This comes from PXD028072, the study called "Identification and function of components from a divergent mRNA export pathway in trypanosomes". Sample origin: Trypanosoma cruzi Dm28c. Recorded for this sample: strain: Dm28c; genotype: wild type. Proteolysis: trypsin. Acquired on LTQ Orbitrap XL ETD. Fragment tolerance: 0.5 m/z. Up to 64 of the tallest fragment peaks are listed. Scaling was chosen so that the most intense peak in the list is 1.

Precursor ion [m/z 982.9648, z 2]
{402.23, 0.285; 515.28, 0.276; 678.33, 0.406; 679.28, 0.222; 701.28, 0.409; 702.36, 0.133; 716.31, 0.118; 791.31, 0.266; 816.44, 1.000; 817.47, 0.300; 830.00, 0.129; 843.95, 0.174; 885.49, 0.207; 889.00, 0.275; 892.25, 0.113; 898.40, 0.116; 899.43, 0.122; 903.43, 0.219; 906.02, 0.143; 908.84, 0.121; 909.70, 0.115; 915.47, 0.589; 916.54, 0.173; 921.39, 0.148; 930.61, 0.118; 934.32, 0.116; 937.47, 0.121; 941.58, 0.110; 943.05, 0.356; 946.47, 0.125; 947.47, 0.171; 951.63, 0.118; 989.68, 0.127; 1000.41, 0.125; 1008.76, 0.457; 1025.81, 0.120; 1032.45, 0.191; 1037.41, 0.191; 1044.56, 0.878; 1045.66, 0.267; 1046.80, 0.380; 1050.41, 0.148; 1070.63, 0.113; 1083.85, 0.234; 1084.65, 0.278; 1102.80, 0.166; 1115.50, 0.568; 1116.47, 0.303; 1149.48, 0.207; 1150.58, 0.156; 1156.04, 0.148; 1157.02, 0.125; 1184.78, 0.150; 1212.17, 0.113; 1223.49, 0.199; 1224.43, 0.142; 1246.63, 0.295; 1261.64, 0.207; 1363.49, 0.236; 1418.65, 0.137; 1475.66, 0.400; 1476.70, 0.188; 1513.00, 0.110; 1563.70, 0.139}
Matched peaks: 816.44 y6, 1044.56 y8, 915.47 y7, 1115.50 y9, 701.28 b8-H2O or y5, 1475.66 y13, 1116.47 y9+i, 817.47 y6+i, 1246.63 y10, 402.23 y3, 515.28 y4, 1045.66 y8+i, 903.43 b10-H2O, 1149.48 b12, 1032.45 b11-H2O, 1476.70 y13+i, 916.54 y7+i, 947.47 y17^2, 1150.58 b12+i, 921.39 b10, 1050.41 b11, 1563.70 b15, 1418.65 y12, 898.40 y7-NH3 or y16^2
Peptide: AVTSMGGDMAEVDWLNIR
Reliability: 0.99
Alternative assignments: n/a
Modified residues: none | Precursor error: +0.9 ppm | Explained intensity: 51% | Cleavages seen: 10 of 17 | Precursor neutral mass: 1963.915 Da | Order not fixed by the main ion series: V2-M5, G7-D8, D13-W14, N16-R18